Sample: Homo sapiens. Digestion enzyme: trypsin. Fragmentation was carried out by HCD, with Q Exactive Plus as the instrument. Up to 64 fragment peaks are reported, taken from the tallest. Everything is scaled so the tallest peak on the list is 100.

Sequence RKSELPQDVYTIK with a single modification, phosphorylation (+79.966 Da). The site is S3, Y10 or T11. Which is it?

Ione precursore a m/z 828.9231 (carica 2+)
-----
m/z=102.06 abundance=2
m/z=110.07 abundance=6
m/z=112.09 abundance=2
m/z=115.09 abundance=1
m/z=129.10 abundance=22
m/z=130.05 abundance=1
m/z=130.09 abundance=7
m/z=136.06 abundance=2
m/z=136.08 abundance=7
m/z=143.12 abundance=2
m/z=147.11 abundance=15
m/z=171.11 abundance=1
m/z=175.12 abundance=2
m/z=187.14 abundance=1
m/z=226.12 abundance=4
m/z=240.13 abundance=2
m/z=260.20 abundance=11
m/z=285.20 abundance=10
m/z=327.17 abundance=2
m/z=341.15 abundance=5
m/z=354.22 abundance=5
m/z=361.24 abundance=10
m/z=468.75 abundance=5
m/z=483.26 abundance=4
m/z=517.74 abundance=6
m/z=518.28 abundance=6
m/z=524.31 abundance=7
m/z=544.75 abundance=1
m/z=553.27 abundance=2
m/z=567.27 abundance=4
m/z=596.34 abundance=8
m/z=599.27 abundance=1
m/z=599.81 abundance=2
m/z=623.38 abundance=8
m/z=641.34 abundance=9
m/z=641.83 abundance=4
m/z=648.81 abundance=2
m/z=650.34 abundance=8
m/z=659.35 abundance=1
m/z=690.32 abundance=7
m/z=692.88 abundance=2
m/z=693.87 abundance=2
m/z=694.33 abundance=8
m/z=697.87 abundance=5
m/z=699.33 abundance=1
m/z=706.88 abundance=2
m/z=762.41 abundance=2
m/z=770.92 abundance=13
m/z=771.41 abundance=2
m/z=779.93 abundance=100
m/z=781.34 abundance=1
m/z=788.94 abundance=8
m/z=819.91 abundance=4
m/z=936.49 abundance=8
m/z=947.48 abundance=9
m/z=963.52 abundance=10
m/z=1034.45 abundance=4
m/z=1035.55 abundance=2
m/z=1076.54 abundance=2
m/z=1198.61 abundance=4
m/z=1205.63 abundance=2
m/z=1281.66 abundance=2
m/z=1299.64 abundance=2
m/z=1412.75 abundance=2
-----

RKS(ph)ELPQDVYTIK, with S3 as the site. The ion evidence from y5 at 623.38, b5 at 694.33 and y8 at 963.52 matches a modified S3 and not a modification on Y10. Evidence: y3 at 361.24, y5 at 623.38 and y8 at 963.52. Fits S3. Does not fit T11.

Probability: 0.99
What each peak is: 102.06: imm E, 112.09: imm R-NH3, 129.10: y1-H2O, 130.09: y1-NH3, 136.08: imm Y, 147.11: y1, 226.12: PQ internal, 260.20: y2, 285.20: b2, 341.15: PQD internal, 354.22: b3-H3PO4, 361.24: y3, 468.75: b8-H3PO4 2+, 483.26: b4-H3PO4, 517.74: b8 2+, 518.28: b9-H3PO4 2+, 524.31: y4, 567.27: b9 2+, 599.81: b10-H3PO4 2+, 623.38: y5, 648.81: b10 2+, 650.34: b11-H3PO4 2+, 690.32: b11-H2O 2+, 694.33: b5, 699.33: b11 2+, 706.88: b12-H3PO4 2+, 779.93: precursor-H3PO4 2+, 819.91: precursor-H2O 2+, 936.49: b8-H3PO4, 963.52: y8, 1412.75: b12-H3PO4